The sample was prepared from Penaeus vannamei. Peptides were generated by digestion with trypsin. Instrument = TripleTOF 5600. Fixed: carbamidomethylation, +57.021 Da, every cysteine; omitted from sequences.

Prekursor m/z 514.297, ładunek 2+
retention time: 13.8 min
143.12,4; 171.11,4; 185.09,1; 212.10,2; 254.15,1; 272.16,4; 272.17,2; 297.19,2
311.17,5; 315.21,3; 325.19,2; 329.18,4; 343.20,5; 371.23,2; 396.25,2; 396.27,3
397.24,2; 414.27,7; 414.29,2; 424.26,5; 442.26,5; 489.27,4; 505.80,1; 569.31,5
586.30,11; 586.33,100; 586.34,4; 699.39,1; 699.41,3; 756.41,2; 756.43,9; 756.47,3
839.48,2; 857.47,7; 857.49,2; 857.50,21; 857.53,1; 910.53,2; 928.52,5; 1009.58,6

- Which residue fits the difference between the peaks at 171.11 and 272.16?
  Delta = 101.05; match: threonine (T) (residue mass 101.05).

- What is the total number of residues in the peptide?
  Number of residues: 10.

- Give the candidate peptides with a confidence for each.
  VATGIPSINR, 0.99

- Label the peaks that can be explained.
  489.27: y4 | 586.33: y5 | 699.41: y6 | 756.43: y7 | 857.49: y8 | 928.52: y9 | 171.11: b2 | 272.16: b3 | 329.18: b4 | 442.26: b5 | 569.31: y5-NH3 | 839.48: y8-H2O | 910.53: y9-H2O | 254.15: b3-H2O | 311.17: b4-H2O | 424.26: b5-H2O | 143.12: a2 | 414.27: a5 | 185.09: int. PS | 343.20: int. ATGI

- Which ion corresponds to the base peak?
  Identity of m/z 586.33: y5 - the last 5 residues (PSINR), charge 1+.

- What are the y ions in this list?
  y4, y5, y6, y7, y8 and y9.

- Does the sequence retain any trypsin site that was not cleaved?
  No site was missed.

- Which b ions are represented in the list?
  b2, b3, b4 and b5.